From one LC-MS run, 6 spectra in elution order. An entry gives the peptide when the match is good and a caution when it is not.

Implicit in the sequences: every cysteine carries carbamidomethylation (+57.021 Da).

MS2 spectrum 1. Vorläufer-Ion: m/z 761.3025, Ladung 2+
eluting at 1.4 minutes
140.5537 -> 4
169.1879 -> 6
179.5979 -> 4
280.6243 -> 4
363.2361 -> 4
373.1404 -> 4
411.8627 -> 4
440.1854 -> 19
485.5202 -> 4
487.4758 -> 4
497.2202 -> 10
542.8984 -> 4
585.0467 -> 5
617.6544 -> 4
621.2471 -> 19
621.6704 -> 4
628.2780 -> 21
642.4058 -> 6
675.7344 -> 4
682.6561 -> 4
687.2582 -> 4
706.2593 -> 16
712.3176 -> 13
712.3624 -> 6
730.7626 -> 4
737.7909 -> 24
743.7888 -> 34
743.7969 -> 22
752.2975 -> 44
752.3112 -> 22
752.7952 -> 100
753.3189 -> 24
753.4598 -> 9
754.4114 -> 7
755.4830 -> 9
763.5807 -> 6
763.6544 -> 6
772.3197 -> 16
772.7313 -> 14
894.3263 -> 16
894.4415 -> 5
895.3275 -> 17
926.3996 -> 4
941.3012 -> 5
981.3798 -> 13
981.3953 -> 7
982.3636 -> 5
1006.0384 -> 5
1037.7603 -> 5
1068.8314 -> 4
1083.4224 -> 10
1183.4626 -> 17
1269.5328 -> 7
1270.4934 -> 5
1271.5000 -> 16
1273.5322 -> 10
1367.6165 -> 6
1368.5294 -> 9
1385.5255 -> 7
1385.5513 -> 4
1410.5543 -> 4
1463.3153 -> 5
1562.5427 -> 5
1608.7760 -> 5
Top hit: HNSTTSSTSSGGY(+79.97)R (prob. 0.90)
Precursor neutral mass: 1520.590 Da
Ions assigned:
140.5537 -> 4 <none>
169.1879 -> 6 <none>
179.5979 -> 4 <none>
280.6243 -> 4 <none>
363.2361 -> 4 <none>
373.1404 -> 4 <none>
411.8627 -> 4 <none>
440.1854 -> 19 <b4>
485.5202 -> 4 <none>
487.4758 -> 4 <none>
497.2202 -> 10 <none>
542.8984 -> 4 <none>
585.0467 -> 5 <none>
617.6544 -> 4 <none>
621.2471 -> 19 <none>
621.6704 -> 4 <none>
628.2780 -> 21 <b6>
642.4058 -> 6 <none>
675.7344 -> 4 <none>
682.6561 -> 4 <none>
687.2582 -> 4 <none>
706.2593 -> 16 <y6>
712.3176 -> 13 <parent-H3PO4 2+>
712.3624 -> 6 <none>
730.7626 -> 4 <none>
737.7909 -> 24 <none>
743.7888 -> 34 <none>
743.7969 -> 22 <none>
752.2975 -> 44 <parent-H2O 2+>
752.3112 -> 22 <none>
752.7952 -> 100 <parent-NH3 2+>
753.3189 -> 24 <none>
753.4598 -> 9 <none>
754.4114 -> 7 <none>
755.4830 -> 9 <none>
763.5807 -> 6 <none>
763.6544 -> 6 <none>
772.3197 -> 16 <none>
772.7313 -> 14 <none>
894.3263 -> 16 <y8>
894.4415 -> 5 <none>
895.3275 -> 17 <y8 isotope>
926.3996 -> 4 <none>
941.3012 -> 5 <none>
981.3798 -> 13 <y9>
981.3953 -> 7 <none>
982.3636 -> 5 <none>
1006.0384 -> 5 <none>
1037.7603 -> 5 <none>
1068.8314 -> 4 <none>
1083.4224 -> 10 <none>
1183.4626 -> 17 <y11>
1269.5328 -> 7 <none>
1270.4934 -> 5 <y12>
1271.5000 -> 16 <none>
1273.5322 -> 10 <none>
1367.6165 -> 6 <none>
1368.5294 -> 9 <none>
1385.5255 -> 7 <none>
1385.5513 -> 4 <none>
1410.5543 -> 4 <none>
1463.3153 -> 5 <none>
1562.5427 -> 5 <none>
1608.7760 -> 5 <none>

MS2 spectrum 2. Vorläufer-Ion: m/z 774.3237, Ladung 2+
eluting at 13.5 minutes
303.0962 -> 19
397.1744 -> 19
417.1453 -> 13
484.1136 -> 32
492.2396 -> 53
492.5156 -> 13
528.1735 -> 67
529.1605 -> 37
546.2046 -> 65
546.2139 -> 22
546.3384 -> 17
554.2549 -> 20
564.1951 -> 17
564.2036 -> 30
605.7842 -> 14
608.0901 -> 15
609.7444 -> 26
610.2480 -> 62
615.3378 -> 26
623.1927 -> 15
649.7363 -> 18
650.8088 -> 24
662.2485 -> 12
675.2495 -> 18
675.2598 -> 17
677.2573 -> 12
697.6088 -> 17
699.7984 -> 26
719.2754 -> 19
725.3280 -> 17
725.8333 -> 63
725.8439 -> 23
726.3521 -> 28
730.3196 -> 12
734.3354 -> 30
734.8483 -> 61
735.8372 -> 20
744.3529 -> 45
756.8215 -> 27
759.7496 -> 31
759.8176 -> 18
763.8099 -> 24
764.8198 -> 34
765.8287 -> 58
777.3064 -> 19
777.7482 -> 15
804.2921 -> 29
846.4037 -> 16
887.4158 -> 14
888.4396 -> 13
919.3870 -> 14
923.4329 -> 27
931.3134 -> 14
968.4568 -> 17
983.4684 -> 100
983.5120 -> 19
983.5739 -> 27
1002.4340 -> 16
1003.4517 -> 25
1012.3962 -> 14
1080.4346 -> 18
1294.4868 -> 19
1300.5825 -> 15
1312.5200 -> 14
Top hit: SIEEREEEY(+79.97)QR (prob. 0.90)
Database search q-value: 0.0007; Precursor neutral mass: 1546.633 Da
Ions assigned:
303.0962 -> 19 <none>
397.1744 -> 19 <none>
417.1453 -> 13 <none>
484.1136 -> 32 <none>
492.2396 -> 53 <none>
492.5156 -> 13 <none>
528.1735 -> 67 <none>
529.1605 -> 37 <none>
546.2046 -> 65 <y3>
546.2139 -> 22 <none>
546.3384 -> 17 <none>
554.2549 -> 20 <none>
564.1951 -> 17 <none>
564.2036 -> 30 <none>
605.7842 -> 14 <none>
608.0901 -> 15 <none>
609.7444 -> 26 <y8 2+>
610.2480 -> 62 <none>
615.3378 -> 26 <none>
623.1927 -> 15 <none>
649.7363 -> 18 <none>
650.8088 -> 24 <none>
662.2485 -> 12 <none>
675.2495 -> 18 <y4>
675.2598 -> 17 <none>
677.2573 -> 12 <none>
697.6088 -> 17 <none>
699.7984 -> 26 <none>
719.2754 -> 19 <none>
725.3280 -> 17 <parent-H3PO4 2+>
725.8333 -> 63 <none>
725.8439 -> 23 <none>
726.3521 -> 28 <none>
730.3196 -> 12 <none>
734.3354 -> 30 <none>
734.8483 -> 61 <none>
735.8372 -> 20 <none>
744.3529 -> 45 <b6>
756.8215 -> 27 <none>
759.7496 -> 31 <none>
759.8176 -> 18 <none>
763.8099 -> 24 <none>
764.8198 -> 34 <none>
765.8287 -> 58 <none>
777.3064 -> 19 <none>
777.7482 -> 15 <none>
804.2921 -> 29 <y5>
846.4037 -> 16 <none>
887.4158 -> 14 <none>
888.4396 -> 13 <none>
919.3870 -> 14 <none>
923.4329 -> 27 <none>
931.3134 -> 14 <none>
968.4568 -> 17 <none>
983.4684 -> 100 <none>
983.5120 -> 19 <none>
983.5739 -> 27 <none>
1002.4340 -> 16 <b8>
1003.4517 -> 25 <none>
1012.3962 -> 14 <none>
1080.4346 -> 18 <none>
1294.4868 -> 19 <none>
1300.5825 -> 15 <none>
1312.5200 -> 14 <none>

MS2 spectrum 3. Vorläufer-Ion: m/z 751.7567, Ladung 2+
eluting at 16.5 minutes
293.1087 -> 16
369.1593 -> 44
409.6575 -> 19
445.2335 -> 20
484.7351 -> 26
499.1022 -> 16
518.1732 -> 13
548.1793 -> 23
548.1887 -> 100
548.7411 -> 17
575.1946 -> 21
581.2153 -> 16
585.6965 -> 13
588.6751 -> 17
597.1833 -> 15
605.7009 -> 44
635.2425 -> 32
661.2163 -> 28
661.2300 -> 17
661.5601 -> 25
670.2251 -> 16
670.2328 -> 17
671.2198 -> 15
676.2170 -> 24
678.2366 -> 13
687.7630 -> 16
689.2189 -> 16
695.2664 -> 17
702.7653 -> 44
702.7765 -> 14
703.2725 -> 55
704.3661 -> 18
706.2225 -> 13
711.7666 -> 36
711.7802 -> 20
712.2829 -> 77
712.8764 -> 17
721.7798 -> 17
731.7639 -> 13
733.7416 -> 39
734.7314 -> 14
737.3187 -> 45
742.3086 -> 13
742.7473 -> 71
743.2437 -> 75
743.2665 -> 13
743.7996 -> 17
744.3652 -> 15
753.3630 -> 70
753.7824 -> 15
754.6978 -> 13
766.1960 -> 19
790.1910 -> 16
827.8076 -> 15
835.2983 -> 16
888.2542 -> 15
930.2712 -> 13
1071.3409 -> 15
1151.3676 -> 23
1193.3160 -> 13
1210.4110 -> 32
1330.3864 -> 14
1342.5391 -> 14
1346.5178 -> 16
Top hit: YEDY(+79.97)DY(+79.97)RYR (prob. 0.55); alternatively YEDY(+79.97)DYRY(+79.97)R (prob. 0.40)
Too few site-determining ions to place the modification firmly.
Precursor neutral mass: 1501.499 Da
Ions assigned (first sequence):
293.1087 -> 16 <b2>
369.1593 -> 44 <y4 2+>
409.6575 -> 19 <none>
445.2335 -> 20 <none>
484.7351 -> 26 <none>
499.1022 -> 16 <none>
518.1732 -> 13 <none>
548.1793 -> 23 <none>
548.1887 -> 100 <y6 2+>
548.7411 -> 17 <none>
575.1946 -> 21 <none>
581.2153 -> 16 <none>
585.6965 -> 13 <none>
588.6751 -> 17 <none>
597.1833 -> 15 <y7-NH3 2+>
605.7009 -> 44 <y7 2+>
635.2425 -> 32 <none>
661.2163 -> 28 <y8-H2O 2+>
661.2300 -> 17 <none>
661.5601 -> 25 <none>
670.2251 -> 16 <y8 2+>
670.2328 -> 17 <none>
671.2198 -> 15 <none>
676.2170 -> 24 <none>
678.2366 -> 13 <none>
687.7630 -> 16 <none>
689.2189 -> 16 <none>
695.2664 -> 17 <none>
702.7653 -> 44 <parent-H3PO4 2+>
702.7765 -> 14 <none>
703.2725 -> 55 <parent-H3PO4 2+ isotope>
704.3661 -> 18 <none>
706.2225 -> 13 <none>
711.7666 -> 36 <none>
711.7802 -> 20 <none>
712.2829 -> 77 <none>
712.8764 -> 17 <none>
721.7798 -> 17 <none>
731.7639 -> 13 <none>
733.7416 -> 39 <none>
734.7314 -> 14 <none>
737.3187 -> 45 <y4>
742.3086 -> 13 <none>
742.7473 -> 71 <parent-H2O 2+>
743.2437 -> 75 <parent-NH3 2+>
743.2665 -> 13 <none>
743.7996 -> 17 <none>
744.3652 -> 15 <none>
753.3630 -> 70 <none>
753.7824 -> 15 <none>
754.6978 -> 13 <none>
766.1960 -> 19 <b5>
790.1910 -> 16 <none>
827.8076 -> 15 <none>
835.2983 -> 16 <none>
888.2542 -> 15 <none>
930.2712 -> 13 <none>
1071.3409 -> 15 <none>
1151.3676 -> 23 <none>
1193.3160 -> 13 <none>
1210.4110 -> 32 <y7>
1330.3864 -> 14 <none>
1342.5391 -> 14 <none>
1346.5178 -> 16 <none>

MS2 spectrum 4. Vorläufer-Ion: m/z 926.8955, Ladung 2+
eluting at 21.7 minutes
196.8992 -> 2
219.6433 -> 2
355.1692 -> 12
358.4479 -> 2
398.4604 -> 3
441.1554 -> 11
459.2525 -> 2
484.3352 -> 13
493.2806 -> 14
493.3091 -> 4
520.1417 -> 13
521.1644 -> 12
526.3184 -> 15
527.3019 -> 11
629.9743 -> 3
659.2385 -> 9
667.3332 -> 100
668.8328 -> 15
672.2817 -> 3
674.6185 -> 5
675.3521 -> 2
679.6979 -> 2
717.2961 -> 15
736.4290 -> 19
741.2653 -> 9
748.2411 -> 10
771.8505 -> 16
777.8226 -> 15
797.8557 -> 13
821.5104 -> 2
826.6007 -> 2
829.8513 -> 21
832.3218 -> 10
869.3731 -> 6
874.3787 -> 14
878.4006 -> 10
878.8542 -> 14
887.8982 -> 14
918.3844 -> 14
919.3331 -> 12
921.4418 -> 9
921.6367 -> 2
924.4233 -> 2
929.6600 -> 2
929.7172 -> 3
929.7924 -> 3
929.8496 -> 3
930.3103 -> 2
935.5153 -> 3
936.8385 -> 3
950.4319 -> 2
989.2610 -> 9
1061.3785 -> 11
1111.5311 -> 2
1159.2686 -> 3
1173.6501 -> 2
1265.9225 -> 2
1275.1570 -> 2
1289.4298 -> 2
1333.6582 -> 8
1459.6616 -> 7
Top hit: DCEDPEY(+79.97)KPLQGPPK (prob. 0.90)
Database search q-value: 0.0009; Precursor neutral mass: 1851.776 Da
Ions assigned:
196.8992 -> 2 <none>
219.6433 -> 2 <none>
355.1692 -> 12 <none>
358.4479 -> 2 <none>
398.4604 -> 3 <none>
441.1554 -> 11 <none>
459.2525 -> 2 <none>
484.3352 -> 13 <none>
493.2806 -> 14 <int PLQGP>
493.3091 -> 4 <none>
520.1417 -> 13 <b4>
521.1644 -> 12 <none>
526.3184 -> 15 <none>
527.3019 -> 11 <none>
629.9743 -> 3 <none>
659.2385 -> 9 <none>
667.3332 -> 100 <y11 2+>
668.8328 -> 15 <none>
672.2817 -> 3 <none>
674.6185 -> 5 <none>
675.3521 -> 2 <none>
679.6979 -> 2 <none>
717.2961 -> 15 <none>
736.4290 -> 19 <y7>
741.2653 -> 9 <none>
748.2411 -> 10 <none>
771.8505 -> 16 <none>
777.8226 -> 15 <none>
797.8557 -> 13 <none>
821.5104 -> 2 <none>
826.6007 -> 2 <none>
829.8513 -> 21 <none>
832.3218 -> 10 <none>
869.3731 -> 6 <y14 2+>
874.3787 -> 14 <none>
878.4006 -> 10 <none>
878.8542 -> 14 <none>
887.8982 -> 14 <none>
918.3844 -> 14 <parent-NH3 2+>
919.3331 -> 12 <none>
921.4418 -> 9 <none>
921.6367 -> 2 <none>
924.4233 -> 2 <none>
929.6600 -> 2 <none>
929.7172 -> 3 <none>
929.7924 -> 3 <none>
929.8496 -> 3 <none>
930.3103 -> 2 <none>
935.5153 -> 3 <none>
936.8385 -> 3 <none>
950.4319 -> 2 <none>
989.2610 -> 9 <b7>
1061.3785 -> 11 <none>
1111.5311 -> 2 <none>
1159.2686 -> 3 <none>
1173.6501 -> 2 <none>
1265.9225 -> 2 <none>
1275.1570 -> 2 <none>
1289.4298 -> 2 <none>
1333.6582 -> 8 <y11>
1459.6616 -> 7 <none>

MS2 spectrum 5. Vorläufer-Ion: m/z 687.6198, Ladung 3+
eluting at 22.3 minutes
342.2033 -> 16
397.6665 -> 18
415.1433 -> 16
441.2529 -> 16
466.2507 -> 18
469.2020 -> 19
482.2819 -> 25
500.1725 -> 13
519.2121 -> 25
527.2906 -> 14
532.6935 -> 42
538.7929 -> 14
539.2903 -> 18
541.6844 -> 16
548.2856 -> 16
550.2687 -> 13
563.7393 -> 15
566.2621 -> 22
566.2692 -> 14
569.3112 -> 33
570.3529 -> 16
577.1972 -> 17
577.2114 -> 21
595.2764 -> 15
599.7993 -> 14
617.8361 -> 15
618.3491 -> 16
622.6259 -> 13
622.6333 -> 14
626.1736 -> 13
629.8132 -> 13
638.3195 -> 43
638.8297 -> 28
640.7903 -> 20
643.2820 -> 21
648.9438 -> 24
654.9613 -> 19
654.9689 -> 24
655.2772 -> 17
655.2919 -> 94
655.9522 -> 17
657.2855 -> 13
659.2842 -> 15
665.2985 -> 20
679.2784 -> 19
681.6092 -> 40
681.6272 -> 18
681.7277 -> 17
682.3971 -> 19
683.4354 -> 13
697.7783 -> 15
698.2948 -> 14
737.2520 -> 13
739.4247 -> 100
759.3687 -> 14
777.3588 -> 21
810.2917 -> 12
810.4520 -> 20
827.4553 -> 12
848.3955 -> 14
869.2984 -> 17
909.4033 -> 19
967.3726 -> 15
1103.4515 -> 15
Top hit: EAEKS(+79.97)EDS(+79.97)SGAAGLSGLHR (prob. 0.40); alternatively EAEKS(+79.97)EDSS(+79.97)GAAGLSGLHR (prob. 0.35); alternatively EAEKSEDS(+79.97)S(+79.97)GAAGLSGLHR (prob. 0.15)
Too few site-determining ions to place the modification firmly.
Precursor neutral mass: 2059.838 Da
Ions assigned (first sequence):
342.2033 -> 16 <none>
397.6665 -> 18 <none>
415.1433 -> 16 <none>
441.2529 -> 16 <y9 2+>
466.2507 -> 18 <none>
469.2020 -> 19 <none>
482.2819 -> 25 <y4>
500.1725 -> 13 <none>
519.2121 -> 25 <none>
527.2906 -> 14 <none>
532.6935 -> 42 <none>
538.7929 -> 14 <none>
539.2903 -> 18 <none>
541.6844 -> 16 <b10-H3PO4 2+>
548.2856 -> 16 <none>
550.2687 -> 13 <none>
563.7393 -> 15 <none>
566.2621 -> 22 <none>
566.2692 -> 14 <none>
569.3112 -> 33 <y5>
570.3529 -> 16 <none>
577.1972 -> 17 <none>
577.2114 -> 21 <b11-H3PO4 2+>
595.2764 -> 15 <none>
599.7993 -> 14 <none>
617.8361 -> 15 <none>
618.3491 -> 16 <none>
622.6259 -> 13 <none>
622.6333 -> 14 <none>
626.1736 -> 13 <none>
629.8132 -> 13 <none>
638.3195 -> 43 <none>
638.8297 -> 28 <none>
640.7903 -> 20 <none>
643.2820 -> 21 <none>
648.9438 -> 24 <none>
654.9613 -> 19 <parent-H3PO4 3+>
654.9689 -> 24 <none>
655.2772 -> 17 <none>
655.2919 -> 94 <none>
655.9522 -> 17 <none>
657.2855 -> 13 <none>
659.2842 -> 15 <none>
665.2985 -> 20 <none>
679.2784 -> 19 <none>
681.6092 -> 40 <parent-H2O 3+>
681.6272 -> 18 <none>
681.7277 -> 17 <none>
682.3971 -> 19 <y6>
683.4354 -> 13 <none>
697.7783 -> 15 <b14-H3PO4 2+>
698.2948 -> 14 <none>
737.2520 -> 13 <b6-NH3>
739.4247 -> 100 <y7>
759.3687 -> 14 <none>
777.3588 -> 21 <none>
810.2917 -> 12 <b16-NH3 2+>
810.4520 -> 20 <y8>
827.4553 -> 12 <none>
848.3955 -> 14 <none>
869.2984 -> 17 <b7>
909.4033 -> 19 <none>
967.3726 -> 15 <none>
1103.4515 -> 15 <none>

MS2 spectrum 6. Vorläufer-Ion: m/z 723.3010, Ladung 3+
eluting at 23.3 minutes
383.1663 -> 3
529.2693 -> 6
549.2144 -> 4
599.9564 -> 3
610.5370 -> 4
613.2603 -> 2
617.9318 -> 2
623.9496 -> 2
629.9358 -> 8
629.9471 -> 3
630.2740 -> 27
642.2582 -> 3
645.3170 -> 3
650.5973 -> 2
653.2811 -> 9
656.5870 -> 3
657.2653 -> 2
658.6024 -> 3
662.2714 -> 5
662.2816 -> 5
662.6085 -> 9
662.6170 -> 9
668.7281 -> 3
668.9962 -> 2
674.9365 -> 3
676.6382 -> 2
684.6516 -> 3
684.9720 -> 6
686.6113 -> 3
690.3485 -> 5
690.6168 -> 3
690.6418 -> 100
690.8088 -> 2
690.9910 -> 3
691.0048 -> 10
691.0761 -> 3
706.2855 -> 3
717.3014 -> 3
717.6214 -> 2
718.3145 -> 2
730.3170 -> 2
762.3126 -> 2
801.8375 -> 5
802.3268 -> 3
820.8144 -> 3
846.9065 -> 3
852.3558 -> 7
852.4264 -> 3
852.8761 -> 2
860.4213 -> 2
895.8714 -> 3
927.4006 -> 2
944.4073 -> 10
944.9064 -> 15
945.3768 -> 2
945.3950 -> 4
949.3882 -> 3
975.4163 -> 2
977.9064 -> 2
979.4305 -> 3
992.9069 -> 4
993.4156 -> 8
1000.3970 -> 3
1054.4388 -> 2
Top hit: LS(+79.97)PSTSGPHSHDY(+79.97)LPQER (prob. 0.90)
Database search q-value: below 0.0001; Precursor neutral mass: 2166.881 Da
Ions assigned:
383.1663 -> 3 <none>
529.2693 -> 6 <y4>
549.2144 -> 4 <none>
599.9564 -> 3 <none>
610.5370 -> 4 <none>
613.2603 -> 2 <none>
617.9318 -> 2 <none>
623.9496 -> 2 <none>
629.9358 -> 8 <y16 3+>
629.9471 -> 3 <none>
630.2740 -> 27 <none>
642.2582 -> 3 <b12 2+>
645.3170 -> 3 <none>
650.5973 -> 2 <none>
653.2811 -> 9 <none>
656.5870 -> 3 <none>
657.2653 -> 2 <none>
658.6024 -> 3 <none>
662.2714 -> 5 <none>
662.2816 -> 5 <none>
662.6085 -> 9 <none>
662.6170 -> 9 <none>
668.7281 -> 3 <none>
668.9962 -> 2 <none>
674.9365 -> 3 <none>
676.6382 -> 2 <none>
684.6516 -> 3 <none>
684.9720 -> 6 <none>
686.6113 -> 3 <none>
690.3485 -> 5 <none>
690.6168 -> 3 <none>
690.6418 -> 100 <parent-H3PO4 3+>
690.8088 -> 2 <none>
690.9910 -> 3 <none>
691.0048 -> 10 <none>
691.0761 -> 3 <none>
706.2855 -> 3 <none>
717.3014 -> 3 <parent-H2O 3+>
717.6214 -> 2 <parent-NH3 3+>
718.3145 -> 2 <none>
730.3170 -> 2 <none>
762.3126 -> 2 <none>
801.8375 -> 5 <y13 2+>
802.3268 -> 3 <none>
820.8144 -> 3 <none>
846.9065 -> 3 <none>
852.3558 -> 7 <y14 2+>
852.4264 -> 3 <none>
852.8761 -> 2 <none>
860.4213 -> 2 <none>
895.8714 -> 3 <y15 2+>
927.4006 -> 2 <none>
944.4073 -> 10 <y16 2+>
944.9064 -> 15 <y16 2+ isotope>
945.3768 -> 2 <none>
945.3950 -> 4 <none>
949.3882 -> 3 <none>
975.4163 -> 2 <none>
977.9064 -> 2 <none>
979.4305 -> 3 <none>
992.9069 -> 4 <none>
993.4156 -> 8 <none>
1000.3970 -> 3 <y7>
1054.4388 -> 2 <none>

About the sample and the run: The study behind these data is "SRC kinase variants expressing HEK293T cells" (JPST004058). Sample origin: Homo sapiens. enzyme=trypsin.